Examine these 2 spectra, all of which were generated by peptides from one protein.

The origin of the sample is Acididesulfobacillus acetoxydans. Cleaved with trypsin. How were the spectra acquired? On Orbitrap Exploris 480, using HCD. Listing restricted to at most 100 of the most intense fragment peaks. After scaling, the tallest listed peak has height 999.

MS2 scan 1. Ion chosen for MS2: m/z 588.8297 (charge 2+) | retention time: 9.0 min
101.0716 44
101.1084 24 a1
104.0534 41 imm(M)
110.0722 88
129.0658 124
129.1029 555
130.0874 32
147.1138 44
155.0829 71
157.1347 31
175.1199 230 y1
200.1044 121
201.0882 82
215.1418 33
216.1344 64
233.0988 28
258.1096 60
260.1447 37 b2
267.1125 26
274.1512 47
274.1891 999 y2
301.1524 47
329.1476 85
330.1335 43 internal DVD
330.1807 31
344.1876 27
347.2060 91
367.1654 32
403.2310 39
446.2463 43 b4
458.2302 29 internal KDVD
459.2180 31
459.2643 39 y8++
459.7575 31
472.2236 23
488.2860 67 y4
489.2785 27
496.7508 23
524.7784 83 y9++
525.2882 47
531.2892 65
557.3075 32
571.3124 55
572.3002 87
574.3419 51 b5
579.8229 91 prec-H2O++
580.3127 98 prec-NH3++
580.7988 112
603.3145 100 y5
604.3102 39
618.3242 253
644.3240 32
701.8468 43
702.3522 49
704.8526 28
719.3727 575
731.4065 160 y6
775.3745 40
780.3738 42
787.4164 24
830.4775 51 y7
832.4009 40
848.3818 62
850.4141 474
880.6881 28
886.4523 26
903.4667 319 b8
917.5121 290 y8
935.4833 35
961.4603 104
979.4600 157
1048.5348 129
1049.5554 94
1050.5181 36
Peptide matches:
1) KMSVKDVDVR: very high, 99%
Likely also present: AGAEMTSQEVR, charge 2, m/z 589.78; its peaks: b2 129.0658, b3 200.1044, b4 329.1476, y3 403.2310, y4 531.2892, y5 618.3242, y6 719.3727, y7 850.4141, y8 979.4600

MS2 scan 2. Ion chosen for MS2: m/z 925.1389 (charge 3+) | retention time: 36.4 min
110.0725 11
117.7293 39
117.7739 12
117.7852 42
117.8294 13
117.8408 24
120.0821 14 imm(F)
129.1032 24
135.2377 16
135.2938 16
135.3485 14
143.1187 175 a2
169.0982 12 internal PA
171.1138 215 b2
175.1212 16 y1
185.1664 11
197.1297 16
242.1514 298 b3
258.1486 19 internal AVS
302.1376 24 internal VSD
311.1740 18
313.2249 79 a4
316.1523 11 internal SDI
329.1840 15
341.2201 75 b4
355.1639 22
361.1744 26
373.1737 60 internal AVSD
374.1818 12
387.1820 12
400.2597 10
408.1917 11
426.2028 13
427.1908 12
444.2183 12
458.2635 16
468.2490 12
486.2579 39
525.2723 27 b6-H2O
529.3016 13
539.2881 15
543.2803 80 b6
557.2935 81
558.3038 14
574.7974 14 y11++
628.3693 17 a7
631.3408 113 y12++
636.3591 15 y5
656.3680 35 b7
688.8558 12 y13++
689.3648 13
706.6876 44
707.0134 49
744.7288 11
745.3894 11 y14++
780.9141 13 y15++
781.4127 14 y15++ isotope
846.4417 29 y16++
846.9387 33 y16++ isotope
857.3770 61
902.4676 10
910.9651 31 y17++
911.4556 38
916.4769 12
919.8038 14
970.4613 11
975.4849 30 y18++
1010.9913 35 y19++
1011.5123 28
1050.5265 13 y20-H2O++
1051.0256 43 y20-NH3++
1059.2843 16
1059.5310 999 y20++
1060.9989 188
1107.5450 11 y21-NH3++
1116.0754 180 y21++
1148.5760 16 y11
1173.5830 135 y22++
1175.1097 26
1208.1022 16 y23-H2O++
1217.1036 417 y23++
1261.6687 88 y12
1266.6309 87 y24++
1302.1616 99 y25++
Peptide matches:
1) AVAVSDIPAEEMALDIGPASAERFASR: very high, 99%

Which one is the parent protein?
Phosphoglycerate kinase (pgk, A0A8S0WDY2).

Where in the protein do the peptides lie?
KMSVKDVDVR (3-12), AVAVSDIPAEEMALDIGPASAERFASR (283-309).

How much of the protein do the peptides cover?
Covered residues: 37/397 (9%).